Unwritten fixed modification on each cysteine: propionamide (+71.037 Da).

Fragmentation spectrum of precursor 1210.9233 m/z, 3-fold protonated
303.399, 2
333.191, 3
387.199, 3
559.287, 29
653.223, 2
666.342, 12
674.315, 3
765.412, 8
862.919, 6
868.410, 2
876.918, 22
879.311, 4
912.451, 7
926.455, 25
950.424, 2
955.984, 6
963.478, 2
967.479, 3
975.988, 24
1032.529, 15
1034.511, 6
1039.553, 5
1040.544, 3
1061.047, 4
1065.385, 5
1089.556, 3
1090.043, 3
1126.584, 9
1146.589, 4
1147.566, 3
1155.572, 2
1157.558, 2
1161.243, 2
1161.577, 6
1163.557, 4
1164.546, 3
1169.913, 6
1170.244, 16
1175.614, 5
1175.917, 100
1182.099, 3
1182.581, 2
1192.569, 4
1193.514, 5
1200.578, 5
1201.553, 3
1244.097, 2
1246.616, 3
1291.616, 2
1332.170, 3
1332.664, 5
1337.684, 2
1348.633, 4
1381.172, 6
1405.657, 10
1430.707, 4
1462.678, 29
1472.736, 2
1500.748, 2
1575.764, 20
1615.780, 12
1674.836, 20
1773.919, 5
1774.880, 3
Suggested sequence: unknown
Observed mass: 3629.748 Da

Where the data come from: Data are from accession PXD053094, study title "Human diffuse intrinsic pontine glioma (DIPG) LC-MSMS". This one is from Homo sapiens. Recorded for this sample: material: anti-Flag immunoprecipitate from whole-cell lysate; extract: Flag affinity pull-down, SDS-PAGE gel bands. The digestion used trypsin. How were the spectra acquired? On Q Exactive HF, using HCD.